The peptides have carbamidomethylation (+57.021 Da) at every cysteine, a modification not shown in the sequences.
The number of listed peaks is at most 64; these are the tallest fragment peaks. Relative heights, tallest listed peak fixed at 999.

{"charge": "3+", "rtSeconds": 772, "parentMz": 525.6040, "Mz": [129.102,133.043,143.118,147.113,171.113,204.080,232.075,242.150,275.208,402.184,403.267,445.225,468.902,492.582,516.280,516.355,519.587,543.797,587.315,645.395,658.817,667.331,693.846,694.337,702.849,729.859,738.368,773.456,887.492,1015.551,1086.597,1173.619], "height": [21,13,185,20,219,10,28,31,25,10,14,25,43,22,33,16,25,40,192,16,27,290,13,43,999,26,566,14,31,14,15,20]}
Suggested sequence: VAACSAQNQELQKK [very strong]
Formula: C64H111N21O23S
Theoretical neutral mass: 1573.7882 Da
Matched intensity: 98%
Cleavages seen: 13 of 13
Precursor neutral mass: 1573.790 Da
Order not fixed by the main ion series: none
Marked peaks:
y1-H2O	129.10
imm C(cam)	133.04
a2	143.12
y1	147.11
b2	171.11
internal-AC-CO	204.08
internal-AC	232.08
b3	242.15
y2	275.21
b4	402.18
y3	403.27
y11+++	445.23
y12+++	468.90
y13+++	492.58
y4	516.36
y9++	543.80
y10++	587.32
y5	645.40
y11-NH3++	658.82
y11++	667.33
y12-H2O++	693.85
y12-NH3++	694.34
y12++	702.85
y13-NH3++	729.86
y13++	738.37
y6	773.46
y7	887.49
y8	1015.55
y9	1086.60
y10	1173.62

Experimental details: Recorded for this sample: run type: standard. Fragmentation = HCD. No biological sample was used; the peptides were synthesised.